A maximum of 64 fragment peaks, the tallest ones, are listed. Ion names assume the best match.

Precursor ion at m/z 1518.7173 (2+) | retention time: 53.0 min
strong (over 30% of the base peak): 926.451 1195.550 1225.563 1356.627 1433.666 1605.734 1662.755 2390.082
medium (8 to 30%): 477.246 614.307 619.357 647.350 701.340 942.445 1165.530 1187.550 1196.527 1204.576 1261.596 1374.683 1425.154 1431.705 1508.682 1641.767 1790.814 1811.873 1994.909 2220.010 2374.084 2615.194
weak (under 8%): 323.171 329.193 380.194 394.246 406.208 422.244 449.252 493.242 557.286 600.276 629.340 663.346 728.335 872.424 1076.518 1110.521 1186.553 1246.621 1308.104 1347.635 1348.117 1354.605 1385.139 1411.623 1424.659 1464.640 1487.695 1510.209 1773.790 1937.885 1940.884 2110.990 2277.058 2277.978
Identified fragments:
PPGA internal	323.171
y3	329.193
QGPP internal	380.194
a5	394.246
PGPPG internal	406.208
b5	422.244
PGPPGA internal	477.246
PPGAP[Oxidation]G internal	493.242
y5	557.286
P[Oxidation]GPQGF internal	600.276
y6	614.307
a8	619.357
b8-H2O	629.340
b8	647.350
y7	701.340
y10	926.451
y23(2+)	1110.521
y25(2+)	1195.550
y13	1225.563
b14	1246.621
y28(2+)	1308.104
y29-H2O(2+)	1347.635
y29-NH3(2+)	1348.117
y14	1354.605
y29(2+)	1356.627
b15	1374.683
y30(2+)	1385.139
y15	1411.623
y31-H2O(2+)	1424.659
y31-NH3(2+)	1425.154
b16	1431.705
y31(2+)	1433.666
y16	1508.682
precursor-NH3(2+)	1510.209
y17	1605.734
y18	1662.755
y19-NH3	1773.790
y19	1790.814
b20	1811.873
y20	1937.885
y21	1994.909
b23	2110.990
y23	2220.010
y25	2390.082
y28	2615.194
Proposed peptide: GLPGPPGAP[Oxidation]GPQGFQGPPGEP[Oxidation]GEPGASGPMGPR [moderate, 75%] or other [very low, 25%]
Measured neutral mass: 3035.420 Da

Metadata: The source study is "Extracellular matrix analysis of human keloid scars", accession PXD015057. Species sampled: Homo sapiens. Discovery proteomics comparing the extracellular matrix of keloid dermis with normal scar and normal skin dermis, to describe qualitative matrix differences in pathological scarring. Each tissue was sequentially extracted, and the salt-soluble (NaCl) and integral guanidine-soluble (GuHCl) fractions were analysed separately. Recorded for this sample: material: dermis (de-epithelialized skin); extract: 4 M guanidine hydrochloride (integral ECM fraction). The sample was digested using trypsin. Spectra were acquired on Q Exactive.